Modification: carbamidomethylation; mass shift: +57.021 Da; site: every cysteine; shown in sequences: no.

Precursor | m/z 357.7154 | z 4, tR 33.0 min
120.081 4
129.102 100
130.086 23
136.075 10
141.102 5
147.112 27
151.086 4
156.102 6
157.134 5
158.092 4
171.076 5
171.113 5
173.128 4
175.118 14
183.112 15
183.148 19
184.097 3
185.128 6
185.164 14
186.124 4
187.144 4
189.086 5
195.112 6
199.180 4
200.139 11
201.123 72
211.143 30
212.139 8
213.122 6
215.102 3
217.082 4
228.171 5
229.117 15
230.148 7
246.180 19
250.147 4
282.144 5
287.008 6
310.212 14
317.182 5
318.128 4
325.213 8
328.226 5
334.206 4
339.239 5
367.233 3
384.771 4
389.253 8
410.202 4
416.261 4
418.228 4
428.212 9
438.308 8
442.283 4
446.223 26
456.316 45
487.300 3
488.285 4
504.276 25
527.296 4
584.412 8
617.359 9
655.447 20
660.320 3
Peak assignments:
| m/z | ion |
|---|---|
| 129.102 | y1-H2O |
| 130.086 | y1-NH3 |
| 147.112 | y1 |
| 212.139 | b2-H2O |
| 213.122 | b2-NH3 |
| 215.102 | b4-NH3++ |
| 228.171 | y2-H2O |
| 230.148 | b2 |
| 246.180 | y2 |
| 310.212 | PLV internal |
| 317.182 | b3 |
| 318.128 | TSE internal |
| 328.226 | y6++ |
| 339.239 | KPL internal |
| 384.771 | y7++ |
| 418.228 | a4 |
| 428.212 | b4-H2O |
| 438.308 | y4-H2O |
| 442.283 | y8++ |
| 446.223 | b4 |
| 456.316 | y4 |
| 584.412 | y5 |
| 655.447 | y6 |
| 660.320 | b6 |
Plausible peptides:
  KTSEVDLAKPLVK | confident
Mods: none | Chemical formula: C64H114N16O20 | Share of listed intensity explained: 50% | Protein: Programmed cell death 6-interacting protein (Pdcd6ip, Q9WU78) | Location: 11-23 | Species: Mus musculus

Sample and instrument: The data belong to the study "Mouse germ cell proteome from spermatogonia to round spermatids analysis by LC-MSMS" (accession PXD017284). Sample: Mus musculus. The sample: material: male germ cells; fraction: fraction 3. Digest: trypsin. MS2 spectra: HCD, acquired on Q Exactive HF.